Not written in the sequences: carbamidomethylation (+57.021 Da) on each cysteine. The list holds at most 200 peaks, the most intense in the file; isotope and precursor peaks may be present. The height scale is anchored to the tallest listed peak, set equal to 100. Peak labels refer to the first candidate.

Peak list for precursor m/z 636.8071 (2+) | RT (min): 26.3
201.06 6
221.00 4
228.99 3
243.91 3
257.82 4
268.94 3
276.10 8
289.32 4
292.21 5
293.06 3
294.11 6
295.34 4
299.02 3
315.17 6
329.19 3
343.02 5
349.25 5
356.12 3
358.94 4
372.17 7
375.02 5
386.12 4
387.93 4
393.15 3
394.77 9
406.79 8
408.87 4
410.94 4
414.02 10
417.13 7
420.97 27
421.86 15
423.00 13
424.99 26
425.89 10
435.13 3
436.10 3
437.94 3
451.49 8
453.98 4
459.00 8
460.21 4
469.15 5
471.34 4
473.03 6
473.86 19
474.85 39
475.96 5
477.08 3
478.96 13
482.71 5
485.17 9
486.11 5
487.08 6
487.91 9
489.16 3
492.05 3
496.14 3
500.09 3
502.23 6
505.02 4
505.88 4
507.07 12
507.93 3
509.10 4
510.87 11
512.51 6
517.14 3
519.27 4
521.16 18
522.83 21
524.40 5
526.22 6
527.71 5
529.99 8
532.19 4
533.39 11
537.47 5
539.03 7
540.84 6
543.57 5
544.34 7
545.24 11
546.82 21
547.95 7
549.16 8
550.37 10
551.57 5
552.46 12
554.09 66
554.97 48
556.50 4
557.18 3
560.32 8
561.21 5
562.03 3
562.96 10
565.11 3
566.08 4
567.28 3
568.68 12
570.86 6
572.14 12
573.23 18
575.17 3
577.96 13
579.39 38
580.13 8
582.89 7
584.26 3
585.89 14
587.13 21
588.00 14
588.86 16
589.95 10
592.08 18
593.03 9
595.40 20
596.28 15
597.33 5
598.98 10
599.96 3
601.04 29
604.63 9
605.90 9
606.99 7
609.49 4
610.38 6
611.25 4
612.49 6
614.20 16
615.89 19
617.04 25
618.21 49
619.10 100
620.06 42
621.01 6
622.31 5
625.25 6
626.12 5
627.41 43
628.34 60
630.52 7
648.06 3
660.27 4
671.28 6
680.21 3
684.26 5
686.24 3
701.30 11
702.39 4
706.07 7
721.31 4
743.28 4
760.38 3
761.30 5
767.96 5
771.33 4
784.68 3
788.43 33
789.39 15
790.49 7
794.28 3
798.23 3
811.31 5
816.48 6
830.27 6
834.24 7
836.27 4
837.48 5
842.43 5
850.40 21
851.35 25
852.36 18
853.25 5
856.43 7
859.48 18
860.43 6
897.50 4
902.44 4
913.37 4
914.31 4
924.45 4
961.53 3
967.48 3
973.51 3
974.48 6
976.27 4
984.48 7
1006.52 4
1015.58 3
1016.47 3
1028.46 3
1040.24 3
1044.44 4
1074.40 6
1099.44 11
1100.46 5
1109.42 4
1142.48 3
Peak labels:
- 417.13: y3 +QNR
- 554.09: y4 +H
- 701.30: y5 +F
- 788.43: y6 +S
- 394.77: y6^2+
- 859.48: y7 +A
- 522.83: y9^2+ +AN
- 579.39: y10^2+ +L
- 414.02: b4
- 485.17: b5 +A
- 572.14: b6 +S
- 856.43: b8 +FH
- 984.48: b9 +Q
- 627.41: precursor-H2O^2+
- 789.39: y6 13C
- 860.43: y7 13C
Matches:
1) DLANASFHQNR, high, 99%
Modifications: none | Precursor error: -0.8 ppm | Measured neutral mass: 1271.600 Da

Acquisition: Proteins were subjected to digestion with trypsin. The fragmentation method was CID. Low-resolution MS/MS; allow 0.5 m/z on fragment masses.